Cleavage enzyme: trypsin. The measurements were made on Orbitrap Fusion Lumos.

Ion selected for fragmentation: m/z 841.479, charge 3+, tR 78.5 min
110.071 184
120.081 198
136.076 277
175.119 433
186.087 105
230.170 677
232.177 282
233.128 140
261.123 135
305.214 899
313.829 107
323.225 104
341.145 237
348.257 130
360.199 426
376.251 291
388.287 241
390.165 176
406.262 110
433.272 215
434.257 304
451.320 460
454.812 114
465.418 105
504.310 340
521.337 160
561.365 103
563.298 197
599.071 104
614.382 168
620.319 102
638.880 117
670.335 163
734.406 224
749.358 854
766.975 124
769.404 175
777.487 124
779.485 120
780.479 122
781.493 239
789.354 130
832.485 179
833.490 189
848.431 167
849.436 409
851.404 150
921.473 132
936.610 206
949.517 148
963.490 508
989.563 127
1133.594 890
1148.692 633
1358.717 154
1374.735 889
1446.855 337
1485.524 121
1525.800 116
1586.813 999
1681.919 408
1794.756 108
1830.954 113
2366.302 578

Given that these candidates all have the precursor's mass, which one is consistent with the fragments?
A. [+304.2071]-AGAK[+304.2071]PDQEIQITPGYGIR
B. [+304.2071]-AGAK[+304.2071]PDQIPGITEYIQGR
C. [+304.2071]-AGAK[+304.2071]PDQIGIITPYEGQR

Answer: C ([+304.2071]-AGAK[+304.2071]PDQIGIITPYEGQR).

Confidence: near certain, 99%
Identified fragments:
- 1586.813: y14
- 305.214: intact tag
- 1133.594: y10
- 1374.735: y12
- 749.358: y6
- 1148.692: b6
- 963.490: y8
- 175.119: y1
- 360.199: y3
- 504.310: b3
- 1446.855: b9
- 376.251: b1
- 136.076: Y immonium
- 341.145: internal PDQ
- 433.272: b2
- 936.610: b4
- 390.165: internal PYE
- 233.128: internal PY-CO
- 261.123: internal PY
- 348.257: a1
- 780.479: b10^2
- 638.880: b7^2
- 186.087: internal GQ
- 561.365: internal GAK[+304.2071]